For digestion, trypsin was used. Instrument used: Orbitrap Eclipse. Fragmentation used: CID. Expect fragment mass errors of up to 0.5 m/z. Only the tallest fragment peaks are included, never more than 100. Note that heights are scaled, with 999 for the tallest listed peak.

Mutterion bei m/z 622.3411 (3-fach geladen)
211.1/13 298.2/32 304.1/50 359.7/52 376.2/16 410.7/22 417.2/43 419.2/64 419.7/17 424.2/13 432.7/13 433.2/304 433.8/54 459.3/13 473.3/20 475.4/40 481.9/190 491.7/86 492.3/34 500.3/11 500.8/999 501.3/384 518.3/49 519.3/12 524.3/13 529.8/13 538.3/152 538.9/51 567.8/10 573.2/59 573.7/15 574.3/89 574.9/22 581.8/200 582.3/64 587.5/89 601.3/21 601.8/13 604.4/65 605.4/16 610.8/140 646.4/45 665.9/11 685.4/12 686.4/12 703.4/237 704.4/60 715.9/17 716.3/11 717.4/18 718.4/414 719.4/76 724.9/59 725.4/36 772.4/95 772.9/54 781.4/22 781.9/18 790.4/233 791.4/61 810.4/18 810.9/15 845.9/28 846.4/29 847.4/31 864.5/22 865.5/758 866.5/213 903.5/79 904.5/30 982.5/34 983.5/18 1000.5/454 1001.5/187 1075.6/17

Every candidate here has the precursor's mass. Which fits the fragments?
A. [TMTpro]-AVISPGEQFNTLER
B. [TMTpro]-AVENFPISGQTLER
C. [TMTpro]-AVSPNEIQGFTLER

[TMTpro]-AVENFPISGQTLER, candidate B. Ion matches (b and y): 6 for A, 16 for B and 6 for C.

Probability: 99%
Assigned peaks: y2 at 304.1; y3 at 417.2; y4 at 518.3; y5 at 646.4; y6 at 703.4; y7 at 790.4; y8 at 903.5; y9 at 1000.5; y9++ at 500.8; y10++ at 574.3; b2 at 475.4; b3 at 604.4; b4 at 718.4; b5 at 865.5; b5++ at 433.2; b6++ at 481.9; b7 at 1075.6; b7++ at 538.3; b8++ at 581.8; b9++ at 610.8; b11++ at 724.9; b12++ at 781.4; b13++ at 845.9; y9-H2O++ at 491.7; b5-H2O at 847.4; y7-H2O or b12-H2O++ at 772.4; y4 iso1 at 519.3; b3 iso1 at 605.4; y6 iso1 at 704.4; b4 iso1 at 719.4; y7 iso1 at 791.4; b5 iso1 at 866.5; y8 iso1 at 904.5; y9 iso1 at 1001.5